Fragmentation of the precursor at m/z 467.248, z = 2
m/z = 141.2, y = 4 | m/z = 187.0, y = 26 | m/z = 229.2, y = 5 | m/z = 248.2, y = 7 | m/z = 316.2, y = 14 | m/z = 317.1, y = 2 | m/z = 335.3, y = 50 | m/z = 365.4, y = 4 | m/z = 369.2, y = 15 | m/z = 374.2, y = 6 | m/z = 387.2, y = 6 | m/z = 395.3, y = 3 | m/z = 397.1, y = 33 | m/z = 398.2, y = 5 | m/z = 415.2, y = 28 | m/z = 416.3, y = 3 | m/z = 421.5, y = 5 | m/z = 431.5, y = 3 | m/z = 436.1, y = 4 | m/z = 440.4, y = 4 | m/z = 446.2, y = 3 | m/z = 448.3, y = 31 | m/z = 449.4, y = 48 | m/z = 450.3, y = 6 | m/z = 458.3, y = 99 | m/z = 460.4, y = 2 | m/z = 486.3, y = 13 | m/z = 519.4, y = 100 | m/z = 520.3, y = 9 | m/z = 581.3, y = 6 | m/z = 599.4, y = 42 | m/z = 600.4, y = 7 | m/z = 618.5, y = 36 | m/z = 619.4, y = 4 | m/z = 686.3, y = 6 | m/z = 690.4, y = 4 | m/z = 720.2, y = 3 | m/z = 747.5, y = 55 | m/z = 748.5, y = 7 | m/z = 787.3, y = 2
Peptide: ADEVALSTK [99%]
Mods: none
Elemental formula: C39H68N10O16
Calculated mass: 932.4815 Da
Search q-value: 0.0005
Protein: Isoleucine--tRNA ligase (ileS, A0A1M6B3W7)
Location: 1033-1041
Species: Butyrivibrio fibrisolvens
Observed mass: 932.481 Da
Assigned peaks:
m/z = 141.2, y = 4, assignment = unknown | m/z = 187.0, y = 26, assignment = b2+ | m/z = 229.2, y = 5, assignment = unknown | m/z = 248.2, y = 7, assignment = y2+ | m/z = 316.2, y = 14, assignment = b3+ | m/z = 317.1, y = 2, assignment = unknown | m/z = 335.3, y = 50, assignment = y3+ | m/z = 365.4, y = 4, assignment = unknown | m/z = 369.2, y = 15, assignment = unknown | m/z = 374.2, y = 6, assignment = unknown | m/z = 387.2, y = 6, assignment = a4+ | m/z = 395.3, y = 3, assignment = unknown | m/z = 397.1, y = 33, assignment = b4-H2O+ | m/z = 398.2, y = 5, assignment = b4-H2O+ 13C | m/z = 415.2, y = 28, assignment = b4+ | m/z = 416.3, y = 3, assignment = b4+ 13C | m/z = 421.5, y = 5, assignment = unknown | m/z = 431.5, y = 3, assignment = unknown | m/z = 436.1, y = 4, assignment = unknown | m/z = 440.4, y = 4, assignment = unknown | m/z = 446.2, y = 3, assignment = unknown | m/z = 448.3, y = 31, assignment = y4+ | m/z = 449.4, y = 48, assignment = unknown | m/z = 450.3, y = 6, assignment = unknown | m/z = 458.3, y = 99, assignment = precursor-H2O++ | m/z = 460.4, y = 2, assignment = unknown | m/z = 486.3, y = 13, assignment = b5+ | m/z = 519.4, y = 100, assignment = y5+ | m/z = 520.3, y = 9, assignment = y5+ 13C | m/z = 581.3, y = 6, assignment = b6-H2O+ | m/z = 599.4, y = 42, assignment = b6+ | m/z = 600.4, y = 7, assignment = unknown | m/z = 618.5, y = 36, assignment = y6+ | m/z = 619.4, y = 4, assignment = y6+ 13C | m/z = 686.3, y = 6, assignment = b7+ | m/z = 690.4, y = 4, assignment = unknown | m/z = 720.2, y = 3, assignment = unknown | m/z = 747.5, y = 55, assignment = y7+ | m/z = 748.5, y = 7, assignment = y7+ 13C | m/z = 787.3, y = 2, assignment = unknown

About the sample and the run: Protease: trypsin. The data were collected using CID fragmentation. Expect fragment mass errors of up to 0.5 m/z.